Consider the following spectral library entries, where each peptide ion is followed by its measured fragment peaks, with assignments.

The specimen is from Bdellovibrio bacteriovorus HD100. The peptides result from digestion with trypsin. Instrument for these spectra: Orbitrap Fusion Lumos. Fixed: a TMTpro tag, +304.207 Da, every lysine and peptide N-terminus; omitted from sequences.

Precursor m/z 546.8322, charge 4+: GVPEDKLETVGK
213.086 3
226.822 43
230.170 5
279.681 6
294.578 2
305.214 20 intact tag
323.224 3
340.129 2
342.129 19 internal PED
362.235 17 b1
373.719 3
376.253 5
387.718 25
388.286 22
405.314 4
433.272 9
433.309 10 a2
434.257 15
451.317 18 y1
460.301 7
461.303 71 b2
475.319 5
477.015 4
508.340 91 y2
514.827 6
519.348 4
603.870 9
607.407 18 y3
608.864 9 b6-H2O++
617.364 12
617.866 100 b6++
660.409 9
674.410 22 b7++
703.425 4
708.458 16 y4
738.934 22 b8++
742.449 6
774.430 5 a5
780.449 15 b9-H2O++
800.417 5
802.424 12 b5
819.458 3
837.501 3 y5
1076.584 3
1077.611 4
1125.511 5
1315.729 4
1318.734 4
1358.753 3
1438.683 3
1853.900 4
2088.133 3
Posterior probability: 0.99